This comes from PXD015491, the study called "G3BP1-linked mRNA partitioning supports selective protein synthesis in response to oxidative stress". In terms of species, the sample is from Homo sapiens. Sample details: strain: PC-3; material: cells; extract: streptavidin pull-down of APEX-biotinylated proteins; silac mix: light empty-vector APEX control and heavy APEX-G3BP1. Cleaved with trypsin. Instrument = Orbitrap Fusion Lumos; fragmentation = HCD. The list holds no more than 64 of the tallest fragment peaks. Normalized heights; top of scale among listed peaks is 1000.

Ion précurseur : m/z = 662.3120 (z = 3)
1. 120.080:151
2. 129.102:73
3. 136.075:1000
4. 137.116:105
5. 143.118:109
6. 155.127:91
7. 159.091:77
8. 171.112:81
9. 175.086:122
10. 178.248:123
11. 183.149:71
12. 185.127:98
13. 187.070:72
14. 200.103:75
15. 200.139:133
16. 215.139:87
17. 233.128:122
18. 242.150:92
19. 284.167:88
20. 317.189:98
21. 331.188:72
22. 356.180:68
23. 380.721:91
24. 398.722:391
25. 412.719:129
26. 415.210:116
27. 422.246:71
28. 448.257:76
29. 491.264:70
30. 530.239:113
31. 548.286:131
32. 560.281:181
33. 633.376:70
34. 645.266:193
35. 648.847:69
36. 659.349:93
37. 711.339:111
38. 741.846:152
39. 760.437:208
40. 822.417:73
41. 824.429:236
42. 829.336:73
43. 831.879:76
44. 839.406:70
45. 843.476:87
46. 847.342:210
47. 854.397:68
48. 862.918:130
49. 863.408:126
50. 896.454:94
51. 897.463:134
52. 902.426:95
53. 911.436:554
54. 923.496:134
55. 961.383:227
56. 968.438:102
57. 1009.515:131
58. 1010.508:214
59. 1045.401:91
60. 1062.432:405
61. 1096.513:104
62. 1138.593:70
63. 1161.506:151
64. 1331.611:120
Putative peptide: YPIEHGIITNW(ox)DDMEK(+8)
How sure: secure, 99%
Precursor mass error: +0.7 ppm
Cleavages seen: 11 of 15
Measured neutral mass: 1983.914 Da
Residues the ladder does not order: I3-E4, H5-I8
Peak annotations: 136.075 imm. Y, 137.116 y1-H2O, 143.118 int(GI-CO), 155.127 y1, 159.091 imm. W, 171.112 int(GI), 215.139 int(IT), 233.128 a2, 284.167 y2, 415.210 y3, 530.239 y4, 645.266 y5, 741.846 y12^2, 829.336 y6-H2O, 847.342 y6, 854.397 y14-NH3^2, 862.918 y14^2, 902.426 y15-H2O^2, 911.436 y15^2, 923.496 b8, 961.383 y7, 1045.401 y8-NH3, 1062.432 y8, 1138.593 b10